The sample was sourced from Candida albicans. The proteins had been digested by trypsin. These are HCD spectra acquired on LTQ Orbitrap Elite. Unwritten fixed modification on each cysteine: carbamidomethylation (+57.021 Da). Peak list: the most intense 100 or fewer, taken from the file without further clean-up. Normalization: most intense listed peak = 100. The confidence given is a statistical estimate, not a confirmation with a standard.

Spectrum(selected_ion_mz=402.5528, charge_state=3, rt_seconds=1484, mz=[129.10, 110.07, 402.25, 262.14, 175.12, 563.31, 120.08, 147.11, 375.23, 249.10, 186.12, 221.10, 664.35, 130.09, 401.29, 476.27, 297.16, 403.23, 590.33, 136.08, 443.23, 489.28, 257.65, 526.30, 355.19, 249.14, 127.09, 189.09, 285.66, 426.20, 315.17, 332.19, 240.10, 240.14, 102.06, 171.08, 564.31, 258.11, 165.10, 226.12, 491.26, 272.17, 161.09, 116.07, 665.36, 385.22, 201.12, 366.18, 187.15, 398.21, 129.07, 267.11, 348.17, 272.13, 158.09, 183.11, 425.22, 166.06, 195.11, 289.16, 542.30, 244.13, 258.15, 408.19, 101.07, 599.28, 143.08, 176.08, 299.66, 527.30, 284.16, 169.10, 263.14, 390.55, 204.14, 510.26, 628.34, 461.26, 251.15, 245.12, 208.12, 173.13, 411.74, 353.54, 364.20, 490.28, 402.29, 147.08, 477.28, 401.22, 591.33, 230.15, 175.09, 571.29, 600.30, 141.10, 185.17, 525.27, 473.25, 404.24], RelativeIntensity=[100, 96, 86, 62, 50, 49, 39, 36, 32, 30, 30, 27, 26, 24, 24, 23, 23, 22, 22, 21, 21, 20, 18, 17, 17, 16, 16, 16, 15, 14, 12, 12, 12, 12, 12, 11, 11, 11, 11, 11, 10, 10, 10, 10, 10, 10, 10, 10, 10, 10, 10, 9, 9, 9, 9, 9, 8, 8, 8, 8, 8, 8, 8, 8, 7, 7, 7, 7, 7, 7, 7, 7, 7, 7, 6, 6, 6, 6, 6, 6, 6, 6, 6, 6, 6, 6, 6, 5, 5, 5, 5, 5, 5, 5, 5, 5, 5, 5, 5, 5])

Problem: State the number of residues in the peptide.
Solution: Number of residues: 10.

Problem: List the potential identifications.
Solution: EHVLHTSINR - probable

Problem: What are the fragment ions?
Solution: 102.06 is a1, 110.07 is imm(H), 158.09 is y1-NH3, 175.12 is y1, 240.14 is b4^2, 249.10 is b2-H2O, 267.11 is b2, 289.16 is y2, 299.66 is b5-H2O^2, 348.17 is b3-H2O, 355.19 is y6-H2O^2, 364.20 is y6^2, 366.18 is b3, 385.22 is y3-NH3, 411.74 is y7-H2O^2, 489.28 is y4, 490.28 is y4 13C, 590.33 is y5, 591.33 is y5 13C
Probably co-isolated: GKEQVTSTLDK (3+, m/z 402.55): 147.11 is y1, 186.12 is b2, 262.14 is y2, 315.17 is b3, 375.23 is y3, 443.23 is b4, 476.27 is y4, 542.30 is b5, 563.31 is y5, 664.35 is y6